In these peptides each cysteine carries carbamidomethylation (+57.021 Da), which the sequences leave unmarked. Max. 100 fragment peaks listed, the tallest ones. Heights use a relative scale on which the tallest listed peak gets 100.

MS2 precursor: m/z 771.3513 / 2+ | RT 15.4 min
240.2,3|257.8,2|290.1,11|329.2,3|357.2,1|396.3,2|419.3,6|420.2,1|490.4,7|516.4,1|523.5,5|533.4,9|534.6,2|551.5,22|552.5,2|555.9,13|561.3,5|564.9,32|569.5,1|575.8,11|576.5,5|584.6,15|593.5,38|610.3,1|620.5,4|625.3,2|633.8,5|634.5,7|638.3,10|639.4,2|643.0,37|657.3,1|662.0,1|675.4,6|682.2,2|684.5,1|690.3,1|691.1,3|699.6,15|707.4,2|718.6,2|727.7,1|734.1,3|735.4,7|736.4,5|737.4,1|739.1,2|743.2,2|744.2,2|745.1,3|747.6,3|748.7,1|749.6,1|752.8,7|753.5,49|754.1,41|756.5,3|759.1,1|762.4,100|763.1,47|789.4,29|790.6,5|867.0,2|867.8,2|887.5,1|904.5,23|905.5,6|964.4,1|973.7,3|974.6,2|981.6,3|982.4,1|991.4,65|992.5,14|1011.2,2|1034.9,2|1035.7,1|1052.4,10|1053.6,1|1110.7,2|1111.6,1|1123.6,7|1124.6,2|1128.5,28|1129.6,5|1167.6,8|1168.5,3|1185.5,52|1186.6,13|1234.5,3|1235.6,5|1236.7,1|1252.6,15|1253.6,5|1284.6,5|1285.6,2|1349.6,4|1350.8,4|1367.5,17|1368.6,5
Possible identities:
1) GSLVGHSDNNAAEDR, 0.99
PTMs: none; Formula: C60H96N22O26; Monoisotopic mass: 1540.6866 Da; Precursor mass error: +0.9 ppm; Share of listed intensity explained: 77%; Bonds covered: 13 of 14; Stretches of unproven order: G1-S2
Fragment assignments: y2 +DR = 290.1, y3 +E = 419.3, y4 +A = 490.4, y5 +A = 561.3, y6 +N = 675.4, y7 +N = 789.4, y8 +D = 904.5, y9 +S = 991.4, y10 +H = 1128.5, y10^2+ = 564.9, y11 +G = 1185.5, y11^2+ = 593.5, y12 +V = 1284.6, y12^2+ = 643.0, y13^2+ +L = 699.6, b6 = 551.5, b7 +S = 638.3, b8 +D = 753.5, b10 +NN = 981.6, b11 +A = 1052.4, b12 +A = 1123.6, b13 +E = 1252.6, b14 +D = 1367.5, y10-H2O^2+ = 555.9, y11-H2O = 1167.6, b3-H2O = 240.2, b6-H2O = 533.4, b7-H2O = 620.5, b8-H2O = 735.4, b13-H2O = 1234.5, b13-NH3 = 1235.6, b14-H2O = 1349.6, a4 = 329.2, a6 = 523.5, prec-H2O^2+ = 762.4, y3 isotope = 420.2, b6 isotope = 552.5, b7 isotope = 639.4, y7 isotope = 790.6, y8 isotope = 905.5, b10 isotope = 982.4, y9 isotope = 992.5, b11 isotope = 1053.6, b12 isotope = 1124.6, y10 isotope = 1129.6, y11 isotope = 1186.6, b13-NH3 isotope = 1236.7, b13 isotope = 1253.6, y12 isotope = 1285.6, b14 isotope = 1368.6

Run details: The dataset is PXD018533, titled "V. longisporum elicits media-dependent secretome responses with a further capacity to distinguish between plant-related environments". Organism: Verticillium longisporum. Proteins were cut into peptides with trypsin. Precursors were fragmented using CID; instrument: LTQ Orbitrap Velos. Fragments were measured at unit resolution, so match them within 0.5 m/z.